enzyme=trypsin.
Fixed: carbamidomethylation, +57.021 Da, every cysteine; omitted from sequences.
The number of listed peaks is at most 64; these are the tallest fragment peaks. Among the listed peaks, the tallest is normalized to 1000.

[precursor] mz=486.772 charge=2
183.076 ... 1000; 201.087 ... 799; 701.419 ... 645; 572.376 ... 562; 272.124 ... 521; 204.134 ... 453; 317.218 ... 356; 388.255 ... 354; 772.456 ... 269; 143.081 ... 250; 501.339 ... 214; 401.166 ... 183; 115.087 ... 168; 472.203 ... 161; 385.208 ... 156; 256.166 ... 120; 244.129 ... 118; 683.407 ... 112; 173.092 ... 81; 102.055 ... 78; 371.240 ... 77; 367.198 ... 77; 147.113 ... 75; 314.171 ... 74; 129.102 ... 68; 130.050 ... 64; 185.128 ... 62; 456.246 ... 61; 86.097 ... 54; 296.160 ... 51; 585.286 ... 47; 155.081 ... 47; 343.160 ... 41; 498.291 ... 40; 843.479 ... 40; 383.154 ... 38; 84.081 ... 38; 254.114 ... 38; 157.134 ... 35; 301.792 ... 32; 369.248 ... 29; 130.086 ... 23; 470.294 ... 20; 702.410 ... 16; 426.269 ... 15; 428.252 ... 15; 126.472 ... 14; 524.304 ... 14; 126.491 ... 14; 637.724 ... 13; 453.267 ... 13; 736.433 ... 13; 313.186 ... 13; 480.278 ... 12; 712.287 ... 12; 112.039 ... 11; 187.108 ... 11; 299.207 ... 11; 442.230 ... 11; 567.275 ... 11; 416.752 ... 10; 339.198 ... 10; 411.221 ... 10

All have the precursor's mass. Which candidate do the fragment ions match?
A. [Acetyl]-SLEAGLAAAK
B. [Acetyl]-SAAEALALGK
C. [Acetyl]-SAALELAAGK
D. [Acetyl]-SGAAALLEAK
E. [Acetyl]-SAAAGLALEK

Option B.

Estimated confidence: 0.99
Peak identities: {"imm(K-NH3)": 84.08, "imm(L/I)": 86.10, "a1": 102.06, "internal AA-CO": 115.09, "y1-H2O": 129.10, "b1": 130.05, "y1-NH3": 130.09, "internal AA": 143.08, "y1": 147.11, "internal AL-CO": 157.13, "a2": 173.09, "b2-H2O": 183.08, "internal AL": 185.13, "y2-NH3": 187.11, "b2": 201.09, "y2": 204.13, "a3": 244.13, "b3-H2O": 254.11, "internal ALA": 256.17, "b3": 272.12, "internal EAL-H2O": 296.16, "y3-H2O": 299.21, "internal EAL": 314.17, "y3": 317.22, "internal AAEA": 343.16, "internal ALAL": 369.25, "b4-H2O": 383.15, "internal AEAL": 385.21, "y4": 388.26, "b4": 401.17, "b5": 472.20, "y5": 501.34, "b6-H2O": 567.28, "y6": 572.38, "b6": 585.29, "y7-H2O": 683.41, "y7": 701.42, "y8": 772.46}